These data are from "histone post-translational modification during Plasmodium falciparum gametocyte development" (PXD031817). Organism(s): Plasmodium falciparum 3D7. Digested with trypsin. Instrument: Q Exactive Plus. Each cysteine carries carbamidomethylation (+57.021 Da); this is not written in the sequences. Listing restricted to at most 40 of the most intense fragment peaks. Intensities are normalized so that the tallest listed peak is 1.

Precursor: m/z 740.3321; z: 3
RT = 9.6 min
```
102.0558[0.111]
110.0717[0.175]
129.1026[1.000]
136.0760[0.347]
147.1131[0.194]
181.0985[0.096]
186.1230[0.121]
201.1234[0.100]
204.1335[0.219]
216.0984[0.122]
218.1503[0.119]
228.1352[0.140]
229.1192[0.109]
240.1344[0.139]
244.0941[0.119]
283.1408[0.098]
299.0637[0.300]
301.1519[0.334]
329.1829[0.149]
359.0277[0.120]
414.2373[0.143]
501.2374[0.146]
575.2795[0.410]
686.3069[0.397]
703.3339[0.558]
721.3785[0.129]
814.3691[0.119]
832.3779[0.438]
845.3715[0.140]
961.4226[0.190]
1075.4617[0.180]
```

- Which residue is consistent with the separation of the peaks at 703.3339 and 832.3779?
  Observed 129.0440, residue mass 129.0426, matched to glutamate (E).

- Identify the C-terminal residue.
  K, that is, lysine.

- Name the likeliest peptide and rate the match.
  EKNEETNLDANEEQNNEAK
Match probability: 0.99

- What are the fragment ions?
  a1 at 102.0558 | y1-H2O at 129.1026 | y1 at 147.1131 | y2-NH3 at 201.1234 | int(TN) at 216.0984 | y2 at 218.1503 | int(NL) at 228.1352 | int(LD) at 229.1192 | b2-H2O at 240.1344 | int(NE) at 244.0941 | y3-H2O at 329.1829 | b4 at 501.2374 | y5 at 575.2795 | y6-NH3 at 686.3069 | y6 at 703.3339 | y7-H2O at 814.3691 | y7 at 832.3779 | b7 at 845.3715 | y8 at 961.4226 | y9 at 1075.4617

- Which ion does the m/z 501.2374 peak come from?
  The peak at m/z 501.2374 is the ion b4, which here means the first 4 residues (EKNE), charge 1+.

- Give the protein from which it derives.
  Heat shock protein 110 (PF3D7_0708800, Q8IC01), residues 836 to 854.

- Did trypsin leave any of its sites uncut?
  1 (after K2).

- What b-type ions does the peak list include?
  b4 and b7.